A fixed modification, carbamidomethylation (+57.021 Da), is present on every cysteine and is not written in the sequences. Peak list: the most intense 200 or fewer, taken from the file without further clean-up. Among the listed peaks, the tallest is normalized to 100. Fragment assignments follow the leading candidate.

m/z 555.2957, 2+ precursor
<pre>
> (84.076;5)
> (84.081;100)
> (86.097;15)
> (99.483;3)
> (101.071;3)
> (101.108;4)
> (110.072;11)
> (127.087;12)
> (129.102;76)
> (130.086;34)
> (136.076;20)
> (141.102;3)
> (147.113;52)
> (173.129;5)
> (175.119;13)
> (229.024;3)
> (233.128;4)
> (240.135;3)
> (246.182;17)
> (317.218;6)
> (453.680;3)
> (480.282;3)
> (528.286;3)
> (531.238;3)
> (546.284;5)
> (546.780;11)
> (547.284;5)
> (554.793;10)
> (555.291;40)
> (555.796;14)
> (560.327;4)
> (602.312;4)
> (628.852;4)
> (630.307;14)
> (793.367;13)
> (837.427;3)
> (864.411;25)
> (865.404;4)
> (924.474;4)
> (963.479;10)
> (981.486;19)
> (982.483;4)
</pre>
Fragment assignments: 147.113: y1, 246.182: y2, 317.218: y3, 480.282: y4, 837.427: y7, 924.474: y8, 981.486: y9, 531.238: b5, 630.307: b6, 793.367: b7, 864.411: b8, 963.479: b9, 129.102: y1-H2O, 130.086: y1-NH3, 101.108: a1, 602.312: a6, 546.284: prec-H2O^2+, 546.780: prec-NH3^2+, 555.291: prec^2+, 84.081: imm(K-NH3), 136.076: imm(Y), 547.284: prec-NH3^2+ isotope, 555.796: prec^2+ isotope, 982.483: y9 isotope
First choice: KGSEEVYAVK
Confidence: very strong, 99%
Mods: none; Chemical formula: C49H80N12O17; Calculated mass: 1108.5764 Da; Error: +0.4 ppm; Matched intensity: 82%; Cleavages seen: 8 of 9; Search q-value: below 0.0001; Protein match: Protein kinase C (DPMN_093757, A0A9D4L651); Location: 406-415; Protein's organism: Dreissena polymorpha; Order not fixed by the main ion series: none

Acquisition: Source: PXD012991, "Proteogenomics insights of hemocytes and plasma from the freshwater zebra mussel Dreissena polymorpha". The sample under study is from Dreissena polymorpha. Protease: trypsin. Acquisition instrument: Q Exactive.